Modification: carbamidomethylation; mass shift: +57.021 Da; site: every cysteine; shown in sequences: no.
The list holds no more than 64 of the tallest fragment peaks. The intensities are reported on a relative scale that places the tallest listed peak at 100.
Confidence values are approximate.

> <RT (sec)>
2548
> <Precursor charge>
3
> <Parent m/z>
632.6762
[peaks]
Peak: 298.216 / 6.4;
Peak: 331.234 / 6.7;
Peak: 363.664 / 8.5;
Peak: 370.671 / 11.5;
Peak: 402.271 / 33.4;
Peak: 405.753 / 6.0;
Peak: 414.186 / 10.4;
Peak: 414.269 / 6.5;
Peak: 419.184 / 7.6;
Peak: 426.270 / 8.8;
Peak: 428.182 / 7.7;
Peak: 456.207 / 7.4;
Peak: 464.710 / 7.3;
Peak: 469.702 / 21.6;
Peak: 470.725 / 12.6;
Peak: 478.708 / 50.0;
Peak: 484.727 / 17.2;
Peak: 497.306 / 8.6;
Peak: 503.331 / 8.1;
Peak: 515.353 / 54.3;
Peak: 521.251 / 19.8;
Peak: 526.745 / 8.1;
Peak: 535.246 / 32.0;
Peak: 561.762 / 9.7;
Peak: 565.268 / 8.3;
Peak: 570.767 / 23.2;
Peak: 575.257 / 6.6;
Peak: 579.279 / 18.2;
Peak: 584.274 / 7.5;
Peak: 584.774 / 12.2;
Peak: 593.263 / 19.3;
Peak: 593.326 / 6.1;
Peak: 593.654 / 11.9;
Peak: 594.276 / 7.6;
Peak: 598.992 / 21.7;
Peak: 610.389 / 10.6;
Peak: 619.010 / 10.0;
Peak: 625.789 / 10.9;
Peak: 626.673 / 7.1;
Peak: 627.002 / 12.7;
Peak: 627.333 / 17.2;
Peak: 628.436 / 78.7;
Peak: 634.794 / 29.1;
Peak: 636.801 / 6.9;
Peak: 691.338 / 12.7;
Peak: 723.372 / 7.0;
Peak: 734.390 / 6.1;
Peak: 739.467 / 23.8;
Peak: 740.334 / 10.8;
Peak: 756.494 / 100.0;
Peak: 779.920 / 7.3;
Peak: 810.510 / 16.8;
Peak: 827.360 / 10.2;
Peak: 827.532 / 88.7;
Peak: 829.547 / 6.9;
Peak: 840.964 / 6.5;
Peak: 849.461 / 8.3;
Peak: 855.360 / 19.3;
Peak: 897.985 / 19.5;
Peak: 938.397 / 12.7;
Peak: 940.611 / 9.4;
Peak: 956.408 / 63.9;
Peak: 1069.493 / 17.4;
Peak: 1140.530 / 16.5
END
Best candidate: TPEQHFSEIAQIIALAK
Assignment confidence: 0.99
Other contenders: none found
Backbone bonds with an ion: 13 of 16 | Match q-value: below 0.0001 | From protein: 2-isopropylmalate synthase (leuA_1, A0AAC9D0J9) | Position in protein: 109-125 | Measured neutral mass: 1895.007 Da | Residues whose order the peaks leave open: E3-Q4, L15-K17
What each peak is: 331.23 (y3); 370.67 (b6^2); 402.27 (y4); 405.75 (y8-NH3^2); 414.19 (b7^2); 414.27 (y8^2); 426.27 (internal-IAQI); 456.21 (b4); 469.70 (b8-H2O^2); 478.71 (b8^2); 515.35 (y5); 535.25 (b9^2); 561.76 (b10-H2O^2); 565.27 (a5); 570.77 (b10^2); 575.26 (b5-H2O); 593.26 (b5); 598.99 (y16^3); 625.79 (b11-H2O^2); 626.67 (parent-H2O^3); 627.00 (parent-NH3^3); 627.33 (parent-NH3^3 M+1); 628.44 (y6); 634.79 (b11^2); 691.34 (b12^2); 739.47 (y7-NH3); 740.33 (b6); 756.49 (y7); 810.51 (y8-NH3); 827.36 (b7); 827.53 (y8); 849.46 (y15^2); 897.99 (y16^2); 938.40 (b8-H2O); 940.61 (y9); 956.41 (b8); 1069.49 (b9); 1140.53 (b10)

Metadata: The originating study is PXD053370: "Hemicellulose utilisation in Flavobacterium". The biological source of the sample is Flavobacterium sp. F52. Sample conditions: strain: DSM2064 (UW101); material: whole cells; medium: minimal A medium with xyloglucan. Proteolysis: trypsin. Instrument of acquisition: Orbitrap Fusion.